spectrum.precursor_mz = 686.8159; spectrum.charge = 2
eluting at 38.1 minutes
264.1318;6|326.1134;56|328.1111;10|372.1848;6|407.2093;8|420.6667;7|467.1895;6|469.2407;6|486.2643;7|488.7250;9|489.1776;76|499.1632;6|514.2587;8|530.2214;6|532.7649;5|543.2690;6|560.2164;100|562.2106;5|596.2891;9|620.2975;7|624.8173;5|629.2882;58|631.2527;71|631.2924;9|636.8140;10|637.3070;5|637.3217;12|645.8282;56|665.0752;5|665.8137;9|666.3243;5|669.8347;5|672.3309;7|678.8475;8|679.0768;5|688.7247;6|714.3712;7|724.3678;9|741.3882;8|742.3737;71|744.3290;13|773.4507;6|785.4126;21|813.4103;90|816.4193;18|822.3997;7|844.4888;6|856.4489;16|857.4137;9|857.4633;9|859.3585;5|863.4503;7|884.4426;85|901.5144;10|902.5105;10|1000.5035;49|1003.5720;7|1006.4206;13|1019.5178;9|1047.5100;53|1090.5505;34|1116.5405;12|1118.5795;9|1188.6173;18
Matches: {"RLDEDLAAYC[+47.9847]R": 0.90}
Elemental formula: C55H89N17O22S
Precursor error: +6.1 ppm
Share of listed intensity explained: 61%
Bond coverage: 6 of 10
Protein: 2',3'-cyclic-nucleotide 3'-phosphodiesterase (CNP, P09543)
Neutral mass: 1371.617 Da
Order not shown by the fragments: R1-E4, C10-R11
Peak annotations: y2+ (326.1134); b7++ (407.2093); a4+ (486.2643); y3+ (489.1776); b4+ (514.2587); y4+ (560.2164); b5+ (629.2882); y5+ (631.2527); b6-H2O+ (724.3678); b6+ (742.3737); y6+ (744.3290); a7+ (785.4126); b7+ (813.4103); a8+ (856.4489); y7+ (859.3585); b8+ (884.4426); a9+ (1019.5178); b9+ (1047.5100)

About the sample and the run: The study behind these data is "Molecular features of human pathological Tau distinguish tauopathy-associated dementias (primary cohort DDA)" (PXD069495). Origin (species): Homo sapiens. Sample conditions: material: cerebral cortex; clinical group: chronic traumatic encephalopathy; extract: sarkosyl-insoluble fraction. For digestion, trypsin was used. Mass spectrometer: timsTOF Pro.